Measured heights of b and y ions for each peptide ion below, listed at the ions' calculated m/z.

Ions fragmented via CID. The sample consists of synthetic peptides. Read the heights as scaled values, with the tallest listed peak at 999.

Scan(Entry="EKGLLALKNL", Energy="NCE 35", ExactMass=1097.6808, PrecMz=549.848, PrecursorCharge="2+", mz_array=[246.145,258.145,315.166,374.240,427.279,428.250,484.300,485.326,487.324,541.334,558.361,612.372,671.445,725.456,784.529,841.551,853.551,967.594], intensity_array=[119,68,17,220,68,68,390,220,203,999,186,51,288,135,51,322,237,34], ion=["y2","b2","b3","y3","b8 2+","b4","b9 2+","y9 2+","y4","b5","y5","b6","y6","b7","y7","y8","b8","b9"])

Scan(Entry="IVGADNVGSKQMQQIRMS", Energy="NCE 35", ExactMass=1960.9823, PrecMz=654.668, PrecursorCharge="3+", mz_array=[213.160,647.324,696.858,728.864,753.879,785.406,811.393,846.911,863.457,875.422,924.956], intensity_array=[20,30,10,10,30,10,30,20,20,999,60], ion=["b2","y11 2+","y12 2+","b14 2+","y13 2+","b15 2+","y14 2+","y15 2+","b16 2+","y16 2+","y17 2+"])

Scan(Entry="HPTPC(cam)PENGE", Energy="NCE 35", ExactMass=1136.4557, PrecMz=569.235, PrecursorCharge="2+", mz_array=[205.082,235.119,319.125,336.167,345.655,410.176,433.219,467.198,495.709,545.220,593.250,690.303,802.304,819.345,903.351,933.388,990.410], intensity_array=[120,210,130,120,10,30,40,60,430,799,999,40,150,410,130,320,130], ion=["y2","b2","y3","b3","b6 2+","b7 2+","b4","b8 2+","b9 2+","y5","b5","b6","y7","b7","y8","b8","b9"])

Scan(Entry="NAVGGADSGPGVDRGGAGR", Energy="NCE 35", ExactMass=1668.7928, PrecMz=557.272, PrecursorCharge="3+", mz_array=[186.087,285.156,342.177,499.760,543.276,600.789,636.308,664.819,684.319,693.329,742.864], intensity_array=[20,100,10,20,30,50,30,120,10,999,410], ion=["b2","b3","b4","y11 2+","y12 2+","y13 2+","y14 2+","y15 2+","b16 2+","y16 2+","y17 2+"])